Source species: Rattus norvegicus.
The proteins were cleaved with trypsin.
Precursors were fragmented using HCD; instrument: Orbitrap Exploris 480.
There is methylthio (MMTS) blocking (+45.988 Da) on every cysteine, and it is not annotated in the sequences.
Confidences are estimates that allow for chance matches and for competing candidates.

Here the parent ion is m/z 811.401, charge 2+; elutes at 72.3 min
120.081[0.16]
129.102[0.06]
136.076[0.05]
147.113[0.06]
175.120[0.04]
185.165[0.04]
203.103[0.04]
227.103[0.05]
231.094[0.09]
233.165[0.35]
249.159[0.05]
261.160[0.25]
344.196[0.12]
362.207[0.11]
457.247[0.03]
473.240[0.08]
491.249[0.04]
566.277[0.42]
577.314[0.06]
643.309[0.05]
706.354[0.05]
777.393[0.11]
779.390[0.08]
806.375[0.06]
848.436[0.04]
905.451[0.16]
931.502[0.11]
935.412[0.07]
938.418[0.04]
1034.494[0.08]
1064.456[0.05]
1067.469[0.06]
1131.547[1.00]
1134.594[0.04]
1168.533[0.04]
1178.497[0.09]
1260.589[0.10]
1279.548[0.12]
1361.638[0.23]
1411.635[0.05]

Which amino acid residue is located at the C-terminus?
Arginine, symbol R.

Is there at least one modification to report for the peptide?
No, none to report.

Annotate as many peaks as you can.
[(175.120, "y1 +R"), (577.314, "y5"), (706.354, "y6 +E"), (777.393, "y7 +A"), (848.436, "y8 +A"), (905.451, "y9 +G"), (1034.494, "y10 +E"), (1131.547, "y11 +P"), (566.277, "y11^2"), (1260.589, "y12 +E"), (1361.638, "y13 +T"), (261.160, "b2 +FI"), (362.207, "b3 +T"), (491.249, "b4 +E"), (344.196, "b3-18"), (473.240, "b4-18"), (233.165, "a2"), (227.103, "internal-EP"), (120.081, "imm. F")]

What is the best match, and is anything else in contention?
FITEPEGAAEMGTLR [99%]

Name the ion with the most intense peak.
The ion y11 accounts for m/z 1131.547: the last 11 residues (PEGAAEMGTLR), charge 1+.